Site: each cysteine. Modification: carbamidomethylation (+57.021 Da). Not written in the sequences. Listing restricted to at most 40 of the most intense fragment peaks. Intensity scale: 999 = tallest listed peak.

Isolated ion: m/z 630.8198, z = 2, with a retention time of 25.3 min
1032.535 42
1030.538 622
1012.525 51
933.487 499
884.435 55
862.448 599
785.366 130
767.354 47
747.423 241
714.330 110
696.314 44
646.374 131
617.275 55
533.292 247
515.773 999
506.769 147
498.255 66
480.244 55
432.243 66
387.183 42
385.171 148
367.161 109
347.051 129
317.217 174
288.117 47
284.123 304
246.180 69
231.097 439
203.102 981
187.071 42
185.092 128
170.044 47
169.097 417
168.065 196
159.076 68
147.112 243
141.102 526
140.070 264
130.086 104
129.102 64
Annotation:
y1 +K 147.11
y2 +V 246.18
y3 +A 317.22
y4 +D 432.24
y5 +T 533.29
y6 +I 646.37
y7 +T 747.42
y8 +D 862.45
y9 +A 933.49
y10 +P 1030.54
y10^2 515.77
b2 +TE 231.10
y1-H2O 129.10
y1-NH3 130.09
y10-H2O 1012.53
y10-H2O^2 506.77
a2 203.10
int. PA-CO 141.10
int. AD-CO 159.08
int. PA 169.10
int. AD 187.07
int. PAD 284.12
int. ADT 288.12
int. PADT 385.17
int. TDAV 387.18
int. PADTI 498.26
Suggested sequence: TEPADTITDAVK [99%]
Modified residues: none
Chemical formula: C53H89N13O22
Precursor error: +0.4 ppm
Intensity explained: 84%
Backbone bonds with an ion: 10 of 11
Source protein: Kallikrein-1 (KLK1, P06870)
Protein's organism: Homo sapiens
Precursor neutral mass: 1259.625 Da
Order taken from the database: T1-E2

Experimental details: The sample was prepared from Homo sapiens. Sample details: material: urine; clinical group: healthy; extract: protein fraction (ultrafiltration retentate, digested); fraction: fraction 3-5; method: LC-MS/MS, Q Exactive. Tandem mass spectra were obtained by HCD.